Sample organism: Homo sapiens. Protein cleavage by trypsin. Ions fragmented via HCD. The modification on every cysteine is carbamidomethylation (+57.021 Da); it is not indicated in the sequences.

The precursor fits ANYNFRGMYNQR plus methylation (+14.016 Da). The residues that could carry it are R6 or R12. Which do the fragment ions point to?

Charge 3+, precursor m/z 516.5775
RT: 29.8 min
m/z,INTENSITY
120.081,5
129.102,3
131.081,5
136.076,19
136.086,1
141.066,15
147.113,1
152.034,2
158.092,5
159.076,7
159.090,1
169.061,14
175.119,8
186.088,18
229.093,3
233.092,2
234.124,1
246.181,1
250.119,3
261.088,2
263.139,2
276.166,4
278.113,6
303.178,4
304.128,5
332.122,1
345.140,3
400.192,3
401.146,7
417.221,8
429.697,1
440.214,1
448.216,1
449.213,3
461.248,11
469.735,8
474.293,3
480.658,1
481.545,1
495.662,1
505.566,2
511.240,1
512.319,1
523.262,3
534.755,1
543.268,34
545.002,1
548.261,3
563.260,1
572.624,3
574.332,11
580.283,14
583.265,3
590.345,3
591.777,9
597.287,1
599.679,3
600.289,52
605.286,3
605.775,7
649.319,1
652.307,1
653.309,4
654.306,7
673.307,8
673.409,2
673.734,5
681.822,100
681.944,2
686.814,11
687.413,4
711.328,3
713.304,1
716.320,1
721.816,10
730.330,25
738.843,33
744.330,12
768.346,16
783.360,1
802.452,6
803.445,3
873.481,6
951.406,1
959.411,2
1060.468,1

The site is R6, and the peptide is written ANYNFR(+14.02)GMYNQR. Agreement with y1 at 175.119, y4 at 580.283 and y6 at 768.346 is found for R6 but not for R12.

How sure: 0.99
Explained peaks: y1 175.119 | y2 303.178 | y3 417.221 | y4 580.283 | y5 711.328 | y6 768.346 | y7++ 469.735 | y8++ 543.268 | y9++ 600.289 | y10++ 681.822 | y11++ 738.843 | b2 186.088 | y3-NH3 400.192 | y4-NH3 563.260 | y8-NH3++ 534.755 | y9-NH3++ 591.777 | y10-NH3++ 673.307 | y11-NH3++ 730.330 | b2-NH3 169.061 | b3-NH3 332.122 | b8-NH3 951.406 | a2 158.092 | NY-CO internal 250.119 | NY internal 278.113 | immonium F 120.081 | immonium Y 136.076